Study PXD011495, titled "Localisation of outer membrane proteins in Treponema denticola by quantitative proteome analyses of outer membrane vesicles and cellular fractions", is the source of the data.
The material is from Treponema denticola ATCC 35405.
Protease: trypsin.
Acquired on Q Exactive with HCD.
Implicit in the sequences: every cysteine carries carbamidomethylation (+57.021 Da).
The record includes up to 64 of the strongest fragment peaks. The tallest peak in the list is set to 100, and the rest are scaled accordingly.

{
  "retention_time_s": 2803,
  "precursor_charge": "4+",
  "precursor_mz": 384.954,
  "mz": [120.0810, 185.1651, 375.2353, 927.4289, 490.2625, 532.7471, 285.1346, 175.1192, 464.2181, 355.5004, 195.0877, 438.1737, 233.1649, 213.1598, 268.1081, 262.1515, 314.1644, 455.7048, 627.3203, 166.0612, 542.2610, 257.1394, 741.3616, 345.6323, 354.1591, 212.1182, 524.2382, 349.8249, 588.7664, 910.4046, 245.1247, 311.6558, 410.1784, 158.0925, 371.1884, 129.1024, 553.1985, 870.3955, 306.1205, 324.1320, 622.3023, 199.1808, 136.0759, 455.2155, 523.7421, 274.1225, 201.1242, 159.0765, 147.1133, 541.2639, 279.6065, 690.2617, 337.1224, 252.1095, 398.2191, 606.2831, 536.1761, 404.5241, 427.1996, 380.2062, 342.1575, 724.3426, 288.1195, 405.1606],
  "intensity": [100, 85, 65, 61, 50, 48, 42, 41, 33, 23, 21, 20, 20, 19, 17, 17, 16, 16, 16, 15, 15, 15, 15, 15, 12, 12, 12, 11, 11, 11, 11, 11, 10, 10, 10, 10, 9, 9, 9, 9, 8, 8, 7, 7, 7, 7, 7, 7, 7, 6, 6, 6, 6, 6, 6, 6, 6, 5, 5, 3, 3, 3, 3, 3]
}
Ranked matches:
1. LVLFHGENHDLSR (prob. 99%)
Modifications: none
Calculated monoisotopic mass: 1535.7845 Da
Matched intensity: 76%
Bonds covered: 10 of 12
Protein match: Peptidase S9 prolyl oligopeptidase catalytic domain-containing protein (TDE_0100, Q73RI8)
Position in protein: 620-632
Species: Treponema denticola
Marked peaks:
mz,ion
175.1192,y1
262.1515,y2
375.2353,y3
490.2625,y4
627.3203,y5
314.1644,y5++
741.3616,y6
371.1884,y6++
927.4289,y8
464.2181,y8++
532.7471,y9++
355.5004,y9+++
606.2831,y10++
404.5241,y10+++
213.1598,b2
158.0925,y1-NH3
245.1247,y2-NH3
724.3426,y6-NH3
910.4046,y8-NH3
455.2155,y8-H2O++
455.7048,y8-NH3++
523.7421,y9-H2O++
524.2382,y9-NH3++
185.1651,a2
195.0877,internal HG
201.1242,internal LS
252.1095,internal NH
257.1394,internal FH-CO
285.1346,internal FH
306.1205,internal HGE-H2O
324.1320,internal HGE
342.1575,internal FHG
398.2191,internal LFH
438.1737,internal HGEN
120.0810,immonium F